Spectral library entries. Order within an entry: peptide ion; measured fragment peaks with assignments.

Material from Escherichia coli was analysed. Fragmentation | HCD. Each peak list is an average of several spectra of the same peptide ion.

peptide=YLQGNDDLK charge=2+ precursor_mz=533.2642
84.0450 17 imm(Q-NH3)
84.0814 8 imm(K-NH3)
86.0970 45 imm(L/I)
101.0713 23 imm(Q)
110.0716 12
117.1025 8
122.0814 9
124.4164 7
124.4246 8
124.4348 9
124.4550 7
124.4732 7
129.1023 11 y1-H2O+
130.0863 12 y1-NH3+
133.0431 7
136.0757 100 imm(Y)
147.1127 14 y1+
157.1336 7
175.1077 10
185.0920 11
203.1025 8
223.1550 8
228.1341 17
231.1125 10
249.1596 57 a2+
250.1184 17
251.1501 10
253.1292 11
260.1966 18 y2+
277.1546 9 b2+
301.7821 8
304.1764 9
322.1873 8
513.1558 6
661.3146 17 y6+
663.3135 7
678.3230 7
765.3554 16
772.3474 16 y7-NH3+
789.3731 8 y7+
Confidence: almost certain, 99%

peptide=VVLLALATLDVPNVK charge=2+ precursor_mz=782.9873
120.0814 9
129.1026 5 y1-H2O+
130.0868 4 y1-NH3+
136.0763 6
147.1132 4 y1+
157.1338 5
171.1498 18 a2+
175.1199 4
199.1448 45 b2+
199.1803 6 internal LL-CO
212.1034 12 internal PN
213.1603 5 internal VL
227.1760 11 internal LL
246.1819 5 y2+
267.2077 6
284.1986 9
312.2289 31 b3+
326.2443 8 internal VLL
369.2881 3
383.2654 13
397.2808 18 internal VLLA
406.2178 4
425.3169 8 b4+
440.2489 6 y4-NH3+
457.2784 100 y4+
468.3566 4 a5+
496.3505 16 b5+
510.3677 8
556.3470 28 y5+
567.3923 3
581.4083 4
609.4357 5 b6+
671.3728 14 y6+
773.3962 5
885.5071 20 y8+
956.5441 27 y9+
1069.6301 15 y10+
1140.6665 15 y11+
1253.7462 6 y12+
1366.8363 4 y13+
Confidence: almost certain, 99%